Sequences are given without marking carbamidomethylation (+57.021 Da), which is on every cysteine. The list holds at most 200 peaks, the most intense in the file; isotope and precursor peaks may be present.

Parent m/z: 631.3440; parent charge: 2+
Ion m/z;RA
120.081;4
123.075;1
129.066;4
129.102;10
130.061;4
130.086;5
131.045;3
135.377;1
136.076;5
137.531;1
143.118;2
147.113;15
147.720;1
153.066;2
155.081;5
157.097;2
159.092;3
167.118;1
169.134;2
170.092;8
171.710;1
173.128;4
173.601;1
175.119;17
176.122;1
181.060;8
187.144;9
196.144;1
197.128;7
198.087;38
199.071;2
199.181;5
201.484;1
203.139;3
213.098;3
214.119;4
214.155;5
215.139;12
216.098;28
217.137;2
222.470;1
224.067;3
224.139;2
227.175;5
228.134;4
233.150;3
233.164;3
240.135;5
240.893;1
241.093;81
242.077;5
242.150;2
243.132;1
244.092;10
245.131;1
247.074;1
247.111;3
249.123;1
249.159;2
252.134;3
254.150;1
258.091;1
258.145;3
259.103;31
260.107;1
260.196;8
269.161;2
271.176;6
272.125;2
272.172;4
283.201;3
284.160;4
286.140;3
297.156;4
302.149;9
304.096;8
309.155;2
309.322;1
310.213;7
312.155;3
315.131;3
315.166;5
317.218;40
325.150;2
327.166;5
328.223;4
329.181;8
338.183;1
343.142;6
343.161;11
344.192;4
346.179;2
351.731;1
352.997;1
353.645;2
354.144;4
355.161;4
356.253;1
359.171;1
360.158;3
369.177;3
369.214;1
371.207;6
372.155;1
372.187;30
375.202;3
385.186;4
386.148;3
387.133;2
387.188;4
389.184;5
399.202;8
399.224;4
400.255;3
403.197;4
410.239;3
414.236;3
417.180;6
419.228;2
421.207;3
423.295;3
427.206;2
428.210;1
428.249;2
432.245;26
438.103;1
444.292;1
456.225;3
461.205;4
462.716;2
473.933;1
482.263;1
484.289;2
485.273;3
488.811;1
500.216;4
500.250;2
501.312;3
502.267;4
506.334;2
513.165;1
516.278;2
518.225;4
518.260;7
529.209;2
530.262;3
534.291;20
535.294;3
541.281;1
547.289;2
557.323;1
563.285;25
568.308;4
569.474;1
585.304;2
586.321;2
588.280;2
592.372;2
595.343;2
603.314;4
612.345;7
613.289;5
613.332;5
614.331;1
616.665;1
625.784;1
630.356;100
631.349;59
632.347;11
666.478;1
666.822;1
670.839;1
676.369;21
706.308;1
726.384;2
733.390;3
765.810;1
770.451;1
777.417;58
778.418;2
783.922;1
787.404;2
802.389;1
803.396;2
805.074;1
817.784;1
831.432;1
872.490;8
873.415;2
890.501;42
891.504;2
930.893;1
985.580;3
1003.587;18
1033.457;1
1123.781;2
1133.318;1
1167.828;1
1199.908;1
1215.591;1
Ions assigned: 241.093 -> b2-H2O, 631.349 -> p 2+, 777.417 -> y7, 890.501 -> y8, 317.218 -> y3, 259.103 -> b2, 372.187 -> b3, 432.245 -> y4, 563.285 -> y5, 676.369 -> y6, 1003.587 -> y9, 147.113 -> y1, 215.139 -> int(LT), 129.102 -> y1-H2O, 187.144 -> int(LT-CO), 872.490 -> y8-H2O, 304.096 -> int(MDG), 260.196 -> y2, 310.213 -> int(LLT-H2O), 197.128 -> int(LT-H2O), 417.180 -> int(LMDG), 199.181 -> int(LL-CO), 214.155 -> int(QL-CO), 130.086 -> y1-NH3, 242.077 -> b2-NH3, 227.175 -> int(LL), 568.308 -> b5-H2O, 461.205 -> int(TLMD), 328.223 -> int(LLT), 344.192 -> a3, 355.161 -> b3-NH3, 286.140 -> int(DGL), 485.273 -> b4, 131.045 -> b1, 360.158 -> int(LMD), 414.236 -> y4-H2O, 985.580 -> y9-H2O, 242.150 -> int(QL), 778.418 -> y7 iso1, 346.179 -> int(TLM), 217.137 -> int(LM-CO), 586.321 -> b5, 891.504 -> y8 iso1, 245.131 -> int(LM), 247.074 -> int(MD), 260.107 -> b2 iso1, 557.323 -> y10-H2O 2+
Matches:
  [+43.0058]-SQLLTLMDGLK (confidence 0.99)
Formula: C54H96N14O18S
Mass error: -1.1 ppm
Bonds covered: 10 of 10
Stretches of unproven order: none

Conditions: Sample origin: Homo sapiens. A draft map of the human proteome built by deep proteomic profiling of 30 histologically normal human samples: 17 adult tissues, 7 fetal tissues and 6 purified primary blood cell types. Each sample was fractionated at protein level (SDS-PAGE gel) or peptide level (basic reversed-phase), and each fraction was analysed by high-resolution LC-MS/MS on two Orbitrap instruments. The sample: clinical group: histologically normal; time: adult; material: monocytes; extract: basic reversed-phase peptide fractionation; method: basic reversed-phase fractionation, LTQ Orbitrap Elite; fraction: 04. MS2 fragmentation method: HCD.